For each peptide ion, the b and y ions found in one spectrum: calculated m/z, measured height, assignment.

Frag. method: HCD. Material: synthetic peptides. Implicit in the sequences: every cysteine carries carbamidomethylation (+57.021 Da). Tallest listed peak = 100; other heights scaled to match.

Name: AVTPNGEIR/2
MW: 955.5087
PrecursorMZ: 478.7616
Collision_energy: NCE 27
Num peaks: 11
171.113 53 b2
175.119 3 y1
272.160 24 b3
288.203 9 y2
294.659 1 y5^2
343.185 84 y6^2
393.709 89 y7^2
474.267 8 y4
588.310 14 y5
685.363 100 y6
786.410 44 y7

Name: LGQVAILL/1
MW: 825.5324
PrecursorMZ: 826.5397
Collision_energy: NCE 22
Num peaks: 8
245.186 2 y2
299.171 7 b3
398.240 8 b4
429.307 2 y4
469.277 41 b5
528.376 3 y5
582.361 100 b6
695.445 78 b7

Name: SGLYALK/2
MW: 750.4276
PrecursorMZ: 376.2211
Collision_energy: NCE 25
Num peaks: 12
145.061 25 b2
147.113 17 y1
258.145 15 b3
260.197 19 y2
304.194 14 y5^2
331.234 28 y3
332.705 1 y6^2
421.208 2 b4
492.245 3 b5
494.297 100 y4
607.381 49 y5
664.403 56 y6

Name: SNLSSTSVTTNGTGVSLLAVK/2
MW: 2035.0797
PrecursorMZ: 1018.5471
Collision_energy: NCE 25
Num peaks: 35
147.113 8 y1
202.082 22 b2
246.181 12 y2
315.166 19 b3
317.218 24 y3
402.198 16 b4
430.302 12 y4
489.230 3 b5
543.386 6 y5
590.278 6 b6
630.419 22 y6
677.310 6 b7
729.487 3 y7
776.378 11 b8
786.508 14 y8
817.952 2 y17^2
861.468 4 y18^2
877.426 6 b9
887.556 6 y9
918.010 5 y19^2
944.578 26 y10
978.474 1 b10
1058.620 25 y11
1092.517 2 b11
1149.538 1 b12
1159.668 34 y12
1250.586 2 b13
1260.716 100 y13
1359.784 25 y14
1406.676 3 b15
1446.816 31 y15
1547.864 17 y16
1634.896 13 y17
1719.876 1 b18
1721.928 8 y18

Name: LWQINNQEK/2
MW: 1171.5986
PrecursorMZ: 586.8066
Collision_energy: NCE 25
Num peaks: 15
147.113 3 y1
276.155 3 y2
300.171 55 b2
404.214 2 y3
428.229 31 b3
437.225 8 y7^2
518.257 6 y4
530.265 27 y8^2
541.313 3 b4
632.300 26 y5
655.356 1 b5
745.384 48 y6
873.442 100 y7
1026.500 1 b8
1059.522 6 y8

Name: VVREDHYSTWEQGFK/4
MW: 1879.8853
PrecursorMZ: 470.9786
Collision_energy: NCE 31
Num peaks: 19
147.113 76 y1
240.134 4 y4^2
294.181 35 y2
351.203 96 y3
368.690 70 b6^2
425.204 3 b10^3
450.222 80 b7^2
479.261 73 y4
484.288 6 b4
493.738 100 b8^2
544.262 65 b9^2
573.267 66 y9^2
599.315 37 b5
608.304 61 y5
637.302 55 b10^2
701.823 20 b11^2
736.374 94 b6
899.437 17 b7
1087.517 10 b9

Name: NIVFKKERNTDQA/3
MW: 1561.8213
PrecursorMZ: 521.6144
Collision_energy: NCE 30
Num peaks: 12
218.114 5 y2
228.134 27 b2
327.203 5 b3
545.286 10 y9^2
618.820 20 y10^2
668.354 100 y11^2
673.365 38 b11^2
724.896 3 y12^2
737.394 16 b12^2
833.375 4 y7
961.470 6 y8
1089.565 2 y9

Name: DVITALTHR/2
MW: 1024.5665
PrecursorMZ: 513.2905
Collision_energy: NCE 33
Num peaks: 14
175.119 10 y1
215.103 38 b2
299.177 3 y5^2
312.178 5 y2
328.187 7 b3
349.701 9 y6^2
406.243 11 y7^2
413.226 14 y3
429.234 4 b4
500.271 1 b5
526.310 22 y4
597.347 45 y5
698.394 100 y6
811.478 43 y7

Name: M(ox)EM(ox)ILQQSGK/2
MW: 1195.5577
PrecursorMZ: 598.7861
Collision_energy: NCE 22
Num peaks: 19
147.113 4 y1
204.134 25 y2
277.085 48 b2
291.166 49 y3
419.225 46 y4
424.121 51 b3
460.747 9 y8^2
525.268 7 y9^2
537.205 49 b4
547.283 85 y5
650.289 44 b5
660.367 100 y6
773.452 67 y7
778.347 24 b6
906.406 17 b7
920.487 83 y8
993.438 10 b8
1049.530 10 y9
1050.459 3 b9

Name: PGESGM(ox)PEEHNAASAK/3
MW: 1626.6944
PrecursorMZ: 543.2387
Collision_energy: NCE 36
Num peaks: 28
147.113 40 y1
155.081 50 b2
218.150 22 y2
284.124 35 b3
305.182 28 y3
349.683 10 y7^2
371.156 11 b4
376.219 15 y4
428.178 15 b5
447.256 16 y5
527.252 72 y10^2
534.209 8 b10^2
561.299 39 y6
575.213 20 b6
591.230 19 b11^2
600.769 6 y11^2
626.749 14 b12^2
629.280 2 y12^2
662.267 6 b13^2
672.796 9 y13^2
698.358 34 y7
737.317 7 y14^2
765.828 10 y15^2
801.308 7 b8
827.401 32 y8
930.351 3 b9
956.443 11 y9
1053.496 100 y10